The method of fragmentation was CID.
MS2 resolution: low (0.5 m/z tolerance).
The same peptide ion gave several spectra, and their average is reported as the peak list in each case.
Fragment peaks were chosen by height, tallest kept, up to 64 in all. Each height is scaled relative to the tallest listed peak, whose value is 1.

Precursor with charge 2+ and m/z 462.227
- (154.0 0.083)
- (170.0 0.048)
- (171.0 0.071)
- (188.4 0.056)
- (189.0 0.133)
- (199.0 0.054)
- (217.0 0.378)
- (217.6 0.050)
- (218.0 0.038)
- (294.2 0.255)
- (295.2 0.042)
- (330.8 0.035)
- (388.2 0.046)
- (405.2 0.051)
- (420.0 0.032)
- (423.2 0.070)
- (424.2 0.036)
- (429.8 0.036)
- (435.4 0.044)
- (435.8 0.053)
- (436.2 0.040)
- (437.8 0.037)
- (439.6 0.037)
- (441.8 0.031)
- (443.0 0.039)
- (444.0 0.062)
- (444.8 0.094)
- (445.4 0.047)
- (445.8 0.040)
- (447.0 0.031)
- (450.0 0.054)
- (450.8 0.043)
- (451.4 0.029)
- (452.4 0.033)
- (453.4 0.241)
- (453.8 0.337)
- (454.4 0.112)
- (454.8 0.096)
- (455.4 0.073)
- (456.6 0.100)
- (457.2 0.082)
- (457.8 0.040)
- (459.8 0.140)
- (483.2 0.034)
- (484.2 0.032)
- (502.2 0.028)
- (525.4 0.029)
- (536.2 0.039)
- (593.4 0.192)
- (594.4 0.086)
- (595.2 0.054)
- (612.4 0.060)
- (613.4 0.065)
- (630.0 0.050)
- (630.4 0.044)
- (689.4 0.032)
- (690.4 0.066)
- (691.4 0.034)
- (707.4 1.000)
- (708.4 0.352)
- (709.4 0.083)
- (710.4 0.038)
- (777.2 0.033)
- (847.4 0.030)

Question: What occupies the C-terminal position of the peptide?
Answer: Lysine, K.

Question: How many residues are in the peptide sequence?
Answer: It contains 8 residues.

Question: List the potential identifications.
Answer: SENGLEFK
How sure: high, 99%
Alternatives: nothing close

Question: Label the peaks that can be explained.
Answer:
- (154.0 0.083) unassigned
- (170.0 0.048) unassigned
- (171.0 0.071) unassigned
- (188.4 0.056) unassigned
- (189.0 0.133) a(2)
- (199.0 0.054) b(2)-H2O
- (217.0 0.378) b(2)
- (217.6 0.050) unassigned
- (218.0 0.038) unassigned
- (294.2 0.255) y(2)
- (295.2 0.042) unassigned
- (330.8 0.035) unassigned
- (388.2 0.046) b(4)
- (405.2 0.051) y(3)-H2O
- (420.0 0.032) unassigned
- (423.2 0.070) y(3)
- (424.2 0.036) unassigned
- (429.8 0.036) unassigned
- (435.4 0.044) unassigned
- (435.8 0.053) unassigned
- (436.2 0.040) unassigned
- (437.8 0.037) unassigned
- (439.6 0.037) unassigned
- (441.8 0.031) unassigned
- (443.0 0.039) unassigned
- (444.0 0.062) unassigned
- (444.8 0.094) unassigned
- (445.4 0.047) unassigned
- (445.8 0.040) unassigned
- (447.0 0.031) unassigned
- (450.0 0.054) unassigned
- (450.8 0.043) unassigned
- (451.4 0.029) unassigned
- (452.4 0.033) unassigned
- (453.4 0.241) precursor-H2O++
- (453.8 0.337) unassigned
- (454.4 0.112) unassigned
- (454.8 0.096) unassigned
- (455.4 0.073) unassigned
- (456.6 0.100) unassigned
- (457.2 0.082) unassigned
- (457.8 0.040) unassigned
- (459.8 0.140) unassigned
- (483.2 0.034) b(5)-H2O
- (484.2 0.032) unassigned
- (502.2 0.028) unassigned
- (525.4 0.029) unassigned
- (536.2 0.039) unassigned
- (593.4 0.192) y(5)
- (594.4 0.086) y(5) iso1
- (595.2 0.054) unassigned
- (612.4 0.060) unassigned
- (613.4 0.065) unassigned
- (630.0 0.050) unassigned
- (630.4 0.044) b(6)
- (689.4 0.032) y(6)-H2O
- (690.4 0.066) y(6)-NH3
- (691.4 0.034) y(6)-NH3 iso1
- (707.4 1.000) y(6)
- (708.4 0.352) y(6) iso1
- (709.4 0.083) unassigned
- (710.4 0.038) unassigned
- (777.2 0.033) unassigned
- (847.4 0.030) unassigned

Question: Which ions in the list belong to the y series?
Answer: y2, y3, y5 and y6.